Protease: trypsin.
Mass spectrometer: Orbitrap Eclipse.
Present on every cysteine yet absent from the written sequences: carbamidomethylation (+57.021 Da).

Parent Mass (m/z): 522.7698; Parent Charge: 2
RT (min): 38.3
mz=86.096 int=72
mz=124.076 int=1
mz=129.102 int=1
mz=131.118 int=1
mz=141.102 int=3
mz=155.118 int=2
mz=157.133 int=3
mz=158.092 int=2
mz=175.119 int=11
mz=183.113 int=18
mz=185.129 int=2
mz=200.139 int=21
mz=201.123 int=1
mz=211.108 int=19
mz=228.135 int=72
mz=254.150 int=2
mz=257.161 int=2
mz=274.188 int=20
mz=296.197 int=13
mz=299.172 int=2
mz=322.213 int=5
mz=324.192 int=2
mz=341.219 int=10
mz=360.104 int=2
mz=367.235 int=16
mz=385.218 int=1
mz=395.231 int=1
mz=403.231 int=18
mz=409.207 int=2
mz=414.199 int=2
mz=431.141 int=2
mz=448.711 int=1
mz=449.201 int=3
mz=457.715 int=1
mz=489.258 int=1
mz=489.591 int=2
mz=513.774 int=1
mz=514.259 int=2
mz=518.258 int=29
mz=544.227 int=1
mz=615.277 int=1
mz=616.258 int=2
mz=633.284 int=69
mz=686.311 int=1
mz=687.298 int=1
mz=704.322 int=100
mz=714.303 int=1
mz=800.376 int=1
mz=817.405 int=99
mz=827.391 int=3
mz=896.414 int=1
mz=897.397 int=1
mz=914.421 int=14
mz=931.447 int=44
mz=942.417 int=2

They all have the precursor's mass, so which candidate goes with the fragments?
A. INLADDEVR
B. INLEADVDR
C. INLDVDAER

Answer: A
Matched b and y ions stand at 11 for A, 7 for B and 7 for C.

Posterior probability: 99%
Peak labels: 175.119 [y1]; 274.188 [y2]; 403.231 [y3]; 518.258 [y4]; 633.284 [y5]; 704.322 [y6]; 817.405 [y7]; 409.207 [y7^2+]; 931.447 [y8]; 228.135 [b2]; 341.219 [b3]; 158.092 [y1-17]; 257.161 [y2-17]; 385.218 [y3-18]; 615.277 [y5-18]; 616.258 [y5-17]; 686.311 [y6-18]; 687.298 [y6-17]; 800.376 [y7-17]; 914.421 [y8-17]; 457.715 [y8-17^2+]; 211.108 [b2-17]; 324.192 [b3-17]; 395.231 [b4-17]; 200.139 [a2]; 514.259 [parent-17^2+]; 157.133 [int LA-28]; 185.129 [int LA]; 299.172 [int NLA]; 360.104 [int DDE]; 414.199 [int NLAD]; 431.141 [int ADDE]; 86.096 [imm(L/I)]